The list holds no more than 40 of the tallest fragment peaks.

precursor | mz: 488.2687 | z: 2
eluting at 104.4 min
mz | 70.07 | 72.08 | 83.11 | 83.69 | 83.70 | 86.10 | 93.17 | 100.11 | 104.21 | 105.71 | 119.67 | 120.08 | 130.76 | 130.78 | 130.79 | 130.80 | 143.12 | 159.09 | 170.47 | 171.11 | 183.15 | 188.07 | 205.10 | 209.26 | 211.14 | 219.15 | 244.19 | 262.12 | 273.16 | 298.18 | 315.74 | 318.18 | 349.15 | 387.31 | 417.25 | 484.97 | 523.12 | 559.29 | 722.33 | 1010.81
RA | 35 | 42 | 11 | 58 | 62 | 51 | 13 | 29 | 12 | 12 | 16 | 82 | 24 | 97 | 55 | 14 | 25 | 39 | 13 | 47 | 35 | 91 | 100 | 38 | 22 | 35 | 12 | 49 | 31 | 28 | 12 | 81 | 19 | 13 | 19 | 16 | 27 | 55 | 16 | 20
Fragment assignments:
y1 +W: 205.10
y2 +G: 262.12
y3 +S: 349.15
y5 +PI: 559.29
b2 +VA: 171.11
b3 +F: 318.18
b4 +V: 417.25
a2: 143.12
internal PI-CO: 183.15
internal PI: 211.14
internal PIS: 298.18
imm. P: 70.07
imm. V: 72.08
imm. L/I: 86.10
imm. F: 120.08
imm. W: 159.09
Sequences that fit: {"VAFVPISGW": "near certain"}
Modified residues: none | Elemental formula: C49H70N10O11 | Calculated mass: 974.5226 Da | Share of listed intensity explained: 50%

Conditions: The sample was obtained from Homo sapiens. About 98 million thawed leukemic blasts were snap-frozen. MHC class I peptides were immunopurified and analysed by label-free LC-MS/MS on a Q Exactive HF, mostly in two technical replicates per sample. Conditions of this sample: material: leukemic blasts; clinical group: acute myeloid leukemia; extract: MHC class I peptides. Prep note: protease digestion skipped. Spectrometer: Q Exactive HF.